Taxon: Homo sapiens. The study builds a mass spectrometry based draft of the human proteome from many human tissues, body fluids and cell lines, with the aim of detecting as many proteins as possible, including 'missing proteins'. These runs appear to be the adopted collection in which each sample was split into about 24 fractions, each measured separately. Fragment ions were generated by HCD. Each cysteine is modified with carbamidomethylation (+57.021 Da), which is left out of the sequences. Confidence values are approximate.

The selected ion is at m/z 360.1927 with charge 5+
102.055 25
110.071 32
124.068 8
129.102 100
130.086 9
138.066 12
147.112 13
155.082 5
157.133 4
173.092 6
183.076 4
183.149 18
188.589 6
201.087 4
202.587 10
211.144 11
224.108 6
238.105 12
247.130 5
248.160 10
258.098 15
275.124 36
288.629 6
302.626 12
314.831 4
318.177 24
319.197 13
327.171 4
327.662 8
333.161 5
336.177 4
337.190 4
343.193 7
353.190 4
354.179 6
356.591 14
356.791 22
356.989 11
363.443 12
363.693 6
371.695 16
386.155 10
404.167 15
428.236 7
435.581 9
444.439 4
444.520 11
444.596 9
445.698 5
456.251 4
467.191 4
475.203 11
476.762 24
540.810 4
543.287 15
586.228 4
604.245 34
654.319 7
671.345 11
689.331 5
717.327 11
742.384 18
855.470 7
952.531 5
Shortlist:
- HHEAEIKPLAQSHATK | 99%
Modified residues: none | Molecular formula: C78H125N25O24 | Error: -3.2 ppm | Organism: Homo sapiens | Precursor neutral mass: 1795.927 Da | Residues the ladder does not order: none
Assignments: y1+ at 147.112 | y2+ at 248.160 | y3+ at 319.197 | y4+ at 456.251 | y5+ at 543.287 | y6+ at 671.345 | y6++ at 336.177 | y7+ at 742.384 | y7++ at 371.695 | y8+ at 855.470 | y8++ at 428.236 | y9++ at 476.762 | y9+++ at 318.177 | y10++ at 540.810 | b2+ at 275.124 | b2++ at 138.066 | b3+ at 404.167 | b3++ at 202.587 | b4+ at 475.203 | b4++ at 238.105 | b5+ at 604.245 | b5++ at 302.626 | b6+ at 717.327 | b8+++ at 314.831 | y1-H2O+ at 129.102 | y1-NH3+ at 130.086 | y6-NH3+ at 654.319 | y6-H2O++ at 327.171 | y6-NH3++ at 327.662 | b3-H2O+ at 386.155 | a2+ at 247.130 | a6+ at 689.331 | p-H2O^5 at 356.591 | p-NH3^5 at 356.791 | internal AT-H2O at 155.082 | internal AT at 173.092 | internal EA-H2O at 183.076 | internal PL-CO at 183.149 | internal EA at 201.087 | internal PL at 211.144 | E immonium at 102.055 | H immonium at 110.071 | p-NH3^5 13C at 356.989